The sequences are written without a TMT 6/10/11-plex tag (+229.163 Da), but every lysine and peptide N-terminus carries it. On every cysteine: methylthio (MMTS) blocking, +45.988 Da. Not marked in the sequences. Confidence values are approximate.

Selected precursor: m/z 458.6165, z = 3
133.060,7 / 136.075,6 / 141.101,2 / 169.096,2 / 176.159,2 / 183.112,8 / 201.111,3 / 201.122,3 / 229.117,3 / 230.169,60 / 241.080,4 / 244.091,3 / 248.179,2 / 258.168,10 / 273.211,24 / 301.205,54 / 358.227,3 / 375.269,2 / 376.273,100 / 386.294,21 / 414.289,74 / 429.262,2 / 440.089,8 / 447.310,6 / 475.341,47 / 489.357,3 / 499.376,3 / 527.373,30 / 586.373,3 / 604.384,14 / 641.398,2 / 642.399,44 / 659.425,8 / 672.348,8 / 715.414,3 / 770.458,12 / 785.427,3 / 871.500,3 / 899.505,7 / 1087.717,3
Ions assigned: internal ID-CO (201.122); internal ID (229.117); tag ion (230.169); internal DQ (244.091); a1 (273.211); b1 (301.205); y1 (376.273); a2 (386.294); b2 (414.289); y2 (475.341); a3 (499.376); b3 (527.373); y3-H2O (586.373); y3 (604.384); b4 (642.399); y4-NH3 (715.414); b5 (770.458); a6 (871.500); b6 (899.505)
Match: ALIDQEVK
ID confidence: very high, 99%
Mods: only the fixed ones
Chemical formula: C56[13C]8H110N12[15N]2O18
Precursor error: -4.0 ppm
Precursor neutral mass: 1372.828 Da

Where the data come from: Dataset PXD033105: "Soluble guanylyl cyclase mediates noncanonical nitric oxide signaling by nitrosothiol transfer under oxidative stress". The study's record names Mus musculus and Rattus norvegicus. Enzymatic digestion was performed using trypsin. Instrument: Q Exactive HF.